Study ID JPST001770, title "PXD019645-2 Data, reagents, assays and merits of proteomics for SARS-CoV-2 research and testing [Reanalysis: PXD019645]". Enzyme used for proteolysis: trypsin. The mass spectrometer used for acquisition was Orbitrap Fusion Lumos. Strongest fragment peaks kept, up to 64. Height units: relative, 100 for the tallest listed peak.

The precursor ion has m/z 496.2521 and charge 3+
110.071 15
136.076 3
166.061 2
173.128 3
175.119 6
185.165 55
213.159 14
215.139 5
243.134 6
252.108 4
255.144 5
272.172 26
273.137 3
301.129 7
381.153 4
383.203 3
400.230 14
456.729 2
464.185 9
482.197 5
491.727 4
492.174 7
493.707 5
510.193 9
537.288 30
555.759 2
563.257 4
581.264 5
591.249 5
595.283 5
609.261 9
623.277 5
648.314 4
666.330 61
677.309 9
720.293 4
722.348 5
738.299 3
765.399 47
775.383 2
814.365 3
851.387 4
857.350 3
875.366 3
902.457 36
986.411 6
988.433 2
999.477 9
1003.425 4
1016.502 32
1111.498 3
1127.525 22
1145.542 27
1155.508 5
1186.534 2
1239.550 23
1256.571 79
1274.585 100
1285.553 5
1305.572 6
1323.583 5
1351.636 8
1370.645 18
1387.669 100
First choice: VLEENHVEHQPR
Posterior probability: 99%
Elemental formula: C63H99N21O21 | Calculated monoisotopic mass: 1485.7324 Da | Error: +1.4 ppm | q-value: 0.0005 | Observed mass: 1485.734 Da
Ions assigned:
110.071 15 Imm-H
136.076 3 unassigned
166.061 2 unassigned
173.128 3 unassigned
175.119 6 y1
185.165 55 a2
213.159 14 b2
215.139 5 internal LE-CO
243.134 6 internal LE
252.108 4 internal NH
255.144 5 y2-NH3
272.172 26 y2
273.137 3 unassigned
301.129 7 unassigned
381.153 4 internal ENH
383.203 3 y6(2+)
400.230 14 y3
456.729 2 unassigned
464.185 9 unassigned
482.197 5 unassigned
491.727 4 unassigned
492.174 7 unassigned
493.707 5 unassigned
510.193 9 internal EENH
537.288 30 y4
555.759 2 unassigned
563.257 4 unassigned
581.264 5 unassigned
591.249 5 unassigned
595.283 5 unassigned
609.261 9 unassigned
623.277 5 unassigned
648.314 4 y5-H2O
666.330 61 y5
677.309 9 unassigned
720.293 4 unassigned
722.348 5 b6
738.299 3 unassigned
765.399 47 y6
775.383 2 unassigned
814.365 3 unassigned
851.387 4 unassigned
857.350 3 unassigned
875.366 3 unassigned
902.457 36 y7
986.411 6 unassigned
988.433 2 unassigned
999.477 9 y8-NH3
1003.425 4 unassigned
1016.502 32 y8
1111.498 3 unassigned
1127.525 22 y9-H2O
1145.542 27 y9
1155.508 5 unassigned
1186.534 2 unassigned
1239.550 23 unassigned
1256.571 79 y10-H2O
1274.585 100 y10
1285.553 5 unassigned
1305.572 6 unassigned
1323.583 5 unassigned
1351.636 8 unassigned
1370.645 18 y11-NH3
1387.669 100 y11